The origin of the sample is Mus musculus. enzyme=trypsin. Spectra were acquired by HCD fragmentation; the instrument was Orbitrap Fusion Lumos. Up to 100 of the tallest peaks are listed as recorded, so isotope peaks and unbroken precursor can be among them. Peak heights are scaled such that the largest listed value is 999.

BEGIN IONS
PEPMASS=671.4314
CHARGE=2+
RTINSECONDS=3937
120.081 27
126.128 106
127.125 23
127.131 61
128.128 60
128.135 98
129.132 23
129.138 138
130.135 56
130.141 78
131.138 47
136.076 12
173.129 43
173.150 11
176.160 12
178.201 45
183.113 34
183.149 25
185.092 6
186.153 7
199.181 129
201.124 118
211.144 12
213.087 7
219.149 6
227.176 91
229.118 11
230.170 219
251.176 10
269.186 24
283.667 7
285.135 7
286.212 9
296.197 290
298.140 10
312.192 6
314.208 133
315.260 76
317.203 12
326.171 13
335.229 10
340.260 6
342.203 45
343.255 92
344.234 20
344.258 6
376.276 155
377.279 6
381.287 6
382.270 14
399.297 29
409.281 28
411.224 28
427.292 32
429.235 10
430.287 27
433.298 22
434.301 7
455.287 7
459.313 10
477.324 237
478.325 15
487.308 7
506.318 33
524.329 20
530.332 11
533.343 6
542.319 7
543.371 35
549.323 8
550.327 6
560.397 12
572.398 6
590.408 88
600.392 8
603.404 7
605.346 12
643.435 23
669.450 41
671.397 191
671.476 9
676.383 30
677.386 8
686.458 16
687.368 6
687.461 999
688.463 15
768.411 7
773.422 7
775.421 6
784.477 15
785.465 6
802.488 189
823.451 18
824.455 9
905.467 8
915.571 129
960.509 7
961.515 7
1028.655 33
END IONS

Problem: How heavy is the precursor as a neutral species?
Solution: The expression (m/z − 1.00728) × 2 evaluates to 1340.848 Da.

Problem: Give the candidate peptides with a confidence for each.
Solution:
1. ISIILDPLTK[TMT6plex] (99%)

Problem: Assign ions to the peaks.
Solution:
  687.461 y4
  296.197 b3-H2O
  477.324 y2
  230.170 tag ion
  802.488 y5
  376.276 y1
  129.138 reporter ion
  314.208 b3
  915.571 y6
  199.181 int II-CO
  201.124 b2
  126.128 reporter ion
  128.135 reporter ion
  227.176 int II
  590.408 y3
  130.141 reporter ion
  127.131 reporter ion
  128.128 reporter ion
  130.135 reporter ion
  131.138 reporter ion
  342.203 int ILD
  173.129 a2
  669.450 y4-H2O
  183.113 b2-H2O
  506.318 y7-NH3++
  1028.655 y7
  427.292 b4
  399.297 a4
  409.281 b4-H2O
  183.149 int PL-CO
  129.132 reporter ion
  127.125 reporter ion
  784.477 y5-H2O
  688.463 y4 isotope
  478.325 y2 isotope
  326.171 int LDP
  211.144 int PL
  229.118 int LD
  459.313 y2-H2O
  286.212 a3
  213.087 int DP
  455.287 int IILD
  340.260 int IIL
  572.398 y3-H2O
  785.465 y5-NH3
  185.092 int DP-CO
  312.192 int PLT
  377.279 y1 isotope

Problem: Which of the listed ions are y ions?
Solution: y1, y2, y3, y4, y5, y6 and y7.

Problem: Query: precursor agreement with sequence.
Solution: Calculated m/z: 671.4314; error: 0.0 ppm.